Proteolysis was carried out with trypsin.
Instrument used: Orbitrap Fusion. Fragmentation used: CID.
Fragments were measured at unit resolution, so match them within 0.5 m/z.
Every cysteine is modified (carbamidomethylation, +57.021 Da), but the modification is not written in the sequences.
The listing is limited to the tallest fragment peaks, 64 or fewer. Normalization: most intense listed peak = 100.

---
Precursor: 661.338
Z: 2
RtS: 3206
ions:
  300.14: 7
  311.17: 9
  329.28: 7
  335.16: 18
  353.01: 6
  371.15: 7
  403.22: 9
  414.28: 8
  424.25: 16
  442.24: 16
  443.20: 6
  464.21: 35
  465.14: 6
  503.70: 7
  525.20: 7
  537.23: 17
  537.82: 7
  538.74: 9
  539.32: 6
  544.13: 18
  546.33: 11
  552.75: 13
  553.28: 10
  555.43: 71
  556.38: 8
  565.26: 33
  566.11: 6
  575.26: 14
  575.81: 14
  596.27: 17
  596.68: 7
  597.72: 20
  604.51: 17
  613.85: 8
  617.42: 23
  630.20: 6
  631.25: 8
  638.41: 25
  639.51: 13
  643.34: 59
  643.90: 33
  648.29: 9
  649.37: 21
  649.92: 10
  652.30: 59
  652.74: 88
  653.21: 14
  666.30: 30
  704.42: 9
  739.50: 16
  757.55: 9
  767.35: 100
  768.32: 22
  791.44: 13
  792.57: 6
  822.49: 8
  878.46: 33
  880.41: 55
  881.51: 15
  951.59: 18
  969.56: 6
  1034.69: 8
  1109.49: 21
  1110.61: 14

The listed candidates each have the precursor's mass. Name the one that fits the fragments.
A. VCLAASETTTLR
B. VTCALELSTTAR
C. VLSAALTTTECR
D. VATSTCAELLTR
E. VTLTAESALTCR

It's C: VLSAALTTTECR. Matched b and y ions stand at 2 for A, 1 for B, 13 for C, 2 for D and 1 for E.

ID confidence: very strong, 99%
Peaks accounted for:
300.14: b3
335.16: y2
371.15: b4
414.28: a5
424.25: b5-H2O
442.24: b5
443.20: b5 M+1
464.21: y3
465.14: y3 M+1
555.43: b6 or y10^2+
565.26: y4
566.11: y4 M+1
638.41: b7-H2O
639.51: b7-H2O M+1
648.29: y5-H2O
649.37: y5-NH3
652.74: parent-H2O^2+
666.30: y5
739.50: b8-H2O
757.55: b8
767.35: y6
768.32: y6 M+1
880.41: y7
881.51: y7 M+1
951.59: y8
969.56: b10-H2O
1109.49: y10
1110.61: y10 M+1